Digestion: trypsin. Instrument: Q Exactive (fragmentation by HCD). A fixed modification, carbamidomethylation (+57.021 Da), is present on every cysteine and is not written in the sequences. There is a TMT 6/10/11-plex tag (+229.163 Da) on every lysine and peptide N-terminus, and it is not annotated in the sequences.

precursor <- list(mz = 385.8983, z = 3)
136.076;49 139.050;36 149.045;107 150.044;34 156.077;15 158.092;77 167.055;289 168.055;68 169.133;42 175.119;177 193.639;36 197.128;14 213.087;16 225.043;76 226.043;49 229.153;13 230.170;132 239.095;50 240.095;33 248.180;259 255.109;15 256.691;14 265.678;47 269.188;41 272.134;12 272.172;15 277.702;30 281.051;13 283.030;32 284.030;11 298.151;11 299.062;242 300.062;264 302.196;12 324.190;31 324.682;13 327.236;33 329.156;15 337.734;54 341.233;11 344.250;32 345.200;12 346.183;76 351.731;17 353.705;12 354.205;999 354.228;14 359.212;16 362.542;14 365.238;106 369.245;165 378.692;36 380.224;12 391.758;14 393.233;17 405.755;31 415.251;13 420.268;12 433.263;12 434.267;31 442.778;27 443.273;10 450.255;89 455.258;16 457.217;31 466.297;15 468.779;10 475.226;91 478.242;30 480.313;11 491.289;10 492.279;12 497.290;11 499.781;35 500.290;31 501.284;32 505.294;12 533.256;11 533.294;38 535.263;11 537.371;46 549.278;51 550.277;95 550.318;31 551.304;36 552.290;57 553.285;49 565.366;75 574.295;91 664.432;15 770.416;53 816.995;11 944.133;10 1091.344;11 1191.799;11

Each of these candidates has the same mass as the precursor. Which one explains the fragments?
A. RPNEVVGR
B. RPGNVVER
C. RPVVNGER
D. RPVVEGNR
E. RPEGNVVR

D
Matched b and y fragment ions: 4 for A, 4 for B, 7 for C, 10 for D and 4 for E.

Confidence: 99%
What each peak is:
175.119 → y1 +R
346.183 → y3 +GN
475.226 → y4 +E
574.295 → y5 +V
770.416 → y7 +PV
193.639 → b1(2+) +R
341.233 → b4(2+) +PVV
405.755 → b5(2+) +E
434.267 → b6(2+) +G
491.289 → b7(2+) +N
158.092 → y1-NH3
272.134 → y2-NH3
329.156 → y3-NH3
457.217 → y4-H2O
466.297 → b2-NH3
565.366 → b3-NH3
664.432 → b4-NH3
380.224 → precursor-NH3(3+)
230.170 → tag ion